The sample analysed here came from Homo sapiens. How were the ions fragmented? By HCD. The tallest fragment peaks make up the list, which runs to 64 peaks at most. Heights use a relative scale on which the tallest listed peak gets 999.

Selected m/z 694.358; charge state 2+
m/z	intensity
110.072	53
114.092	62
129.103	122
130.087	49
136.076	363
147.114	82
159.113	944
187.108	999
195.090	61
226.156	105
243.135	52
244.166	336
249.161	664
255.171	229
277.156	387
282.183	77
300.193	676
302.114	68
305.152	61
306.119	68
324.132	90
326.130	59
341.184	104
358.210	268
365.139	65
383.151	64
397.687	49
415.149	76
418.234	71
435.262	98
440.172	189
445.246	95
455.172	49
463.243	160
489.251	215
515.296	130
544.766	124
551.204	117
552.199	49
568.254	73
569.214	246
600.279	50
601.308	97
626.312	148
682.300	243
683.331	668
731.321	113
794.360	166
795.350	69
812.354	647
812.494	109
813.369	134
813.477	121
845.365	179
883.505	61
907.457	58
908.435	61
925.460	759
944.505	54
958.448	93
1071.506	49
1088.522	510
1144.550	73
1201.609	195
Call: SVLYIEGHMNPK [firm, 99%]
Formula: C62H98N16O18S; Calculated mass: 1386.6966 Da; Backbone bonds with an ion: 9 of 11; Source protein: PWWP domain-containing DNA repair factor 3A (PWWP3A, Q2TAK8); Species: Homo sapiens; Neutral mass: 1386.701 Da; Stretches of unproven order: S1-V2, I5-E6
Explained peaks:
- 110.072: imm. H
- 129.103: y(1)-18
- 130.087: y(1)-17
- 136.076: imm. Y
- 147.114: y(1)
- 159.113: a(2)
- 187.108: b(2)
- 195.090: int(GH)
- 226.156: y(2)-18
- 243.135: int(IE)
- 244.166: y(2)
- 249.161: int(LY-28)
- 277.156: int(LY)
- 282.183: b(3)-18
- 300.193: b(3)
- 306.119: int(EGH-18)
- 324.132: int(EGH)
- 326.130: int(GHM)
- 341.184: y(3)-17
- 358.210: y(3)
- 383.151: int(HMN)
- 397.687: y(7)-18^2
- 440.172: int(GHMN)
- 445.246: b(4)-18
- 455.172: int(EGHM)
- 489.251: y(4)
- 544.766: y(9)^2
- 601.308: y(10)^2
- 626.312: y(5)
- 683.331: y(6)
- 794.360: y(7)-18
- 795.350: y(7)-17
- 907.457: y(8)-18
- 908.435: y(8)-17
- 925.460: y(8)
- 1071.506: y(9)-17
- 1088.522: y(9)
- 1144.550: b(10)
- 1201.609: y(10)